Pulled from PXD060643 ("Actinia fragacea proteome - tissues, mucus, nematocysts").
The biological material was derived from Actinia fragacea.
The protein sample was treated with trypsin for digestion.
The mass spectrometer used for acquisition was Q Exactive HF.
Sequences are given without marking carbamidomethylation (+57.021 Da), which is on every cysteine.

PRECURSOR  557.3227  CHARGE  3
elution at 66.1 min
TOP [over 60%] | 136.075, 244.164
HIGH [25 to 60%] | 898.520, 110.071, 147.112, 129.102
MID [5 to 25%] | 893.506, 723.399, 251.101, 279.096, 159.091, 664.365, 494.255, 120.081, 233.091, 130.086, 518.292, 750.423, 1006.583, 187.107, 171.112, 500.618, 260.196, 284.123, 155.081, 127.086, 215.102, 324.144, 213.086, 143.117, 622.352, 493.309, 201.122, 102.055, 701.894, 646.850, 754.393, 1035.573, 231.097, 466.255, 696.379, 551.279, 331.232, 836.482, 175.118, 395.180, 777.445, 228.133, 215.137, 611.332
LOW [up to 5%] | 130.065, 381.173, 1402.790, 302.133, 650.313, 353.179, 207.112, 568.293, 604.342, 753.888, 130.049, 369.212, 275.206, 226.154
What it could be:
1. LGPPDAILGITEAFKK, probability 99%
Modifications: none
Chemical formula: C78H128N18O22
Precursor mass error: +0.7 ppm
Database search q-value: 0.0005
Fragment matches: 147.112 = y1 | 129.102 = y1-H2O | 893.506 = y8 | 723.399 = y6 | 664.365 = b7 | 494.255 = internal PPDAI | 120.081 = Imm-F | 130.086 = y1-NH3 | 750.423 = y14 2+ | 1006.583 = y9 | 171.112 = b2 | 500.618 = y14 3+ | 284.123 = internal PDA | 143.117 = a2 | 622.352 = y5 | 493.309 = y4 | 102.055 = Imm-E | 701.894 = y13 2+ | 551.279 = b6 | 836.482 = y7 | 777.445 = b8 | 381.173 = internal PPDA | 1402.790 = y13 | 302.133 = internal TEA | 604.342 = y5-H2O | 275.206 = y2